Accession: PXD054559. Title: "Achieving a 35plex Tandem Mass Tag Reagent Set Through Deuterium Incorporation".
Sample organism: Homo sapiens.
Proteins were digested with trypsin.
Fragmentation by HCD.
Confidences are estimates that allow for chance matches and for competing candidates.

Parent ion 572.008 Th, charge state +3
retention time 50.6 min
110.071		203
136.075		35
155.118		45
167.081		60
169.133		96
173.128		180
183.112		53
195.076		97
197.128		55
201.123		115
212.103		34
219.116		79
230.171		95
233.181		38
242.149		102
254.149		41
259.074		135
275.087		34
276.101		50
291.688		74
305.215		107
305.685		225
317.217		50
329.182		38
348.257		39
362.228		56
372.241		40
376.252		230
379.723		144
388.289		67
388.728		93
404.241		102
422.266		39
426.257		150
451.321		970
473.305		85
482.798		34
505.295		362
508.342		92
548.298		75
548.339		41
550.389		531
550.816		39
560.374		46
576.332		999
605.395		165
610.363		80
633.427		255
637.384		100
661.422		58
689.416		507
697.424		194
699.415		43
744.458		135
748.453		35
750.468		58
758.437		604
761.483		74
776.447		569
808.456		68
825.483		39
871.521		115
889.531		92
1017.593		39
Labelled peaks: 451.321 y1 +K[TMTpro], 550.389 y2 +V, 697.424 y3 +M[Oxidation], 825.483 y4 +Q, 376.252 b1 +[TMTpro]-A, 505.295 b2 +E, 576.332 b3 +A, 689.416 b4 +I, 776.447 b5 +S, 889.531 b6 +L, 1017.593 b7 +Q, 633.427 y3-CH4SO, 761.483 y4-CH4SO, 808.456 y4-NH3, 758.437 b5-H2O, 871.521 b6-H2O, 348.257 a1, 548.339 a3, 661.422 a4, 748.453 a5, 173.128 internal IS-CO, 183.112 internal IS-H2O, 201.123 internal IS, 242.149 internal LQ, 276.101 internal QM[Oxidation], 329.182 internal SLQ, 305.215 tag ion
Suggested sequence: [TMTpro]-AEAISLQM[Oxidation]VK[TMTpro]
Est. probability: 0.99
Modified residues: a TMTpro tag on the N-terminus, oxidation on M8 and a TMTpro tag on K10 | Theoretical neutral mass: 1712.9992 Da | Explained intensity: 68% | Cleavages seen: 9 of 9 | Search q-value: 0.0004 | Source protein: TBC1 domain family member 15 (TBC1D15, Q8TC07) | Measured neutral mass: 1713.002 Da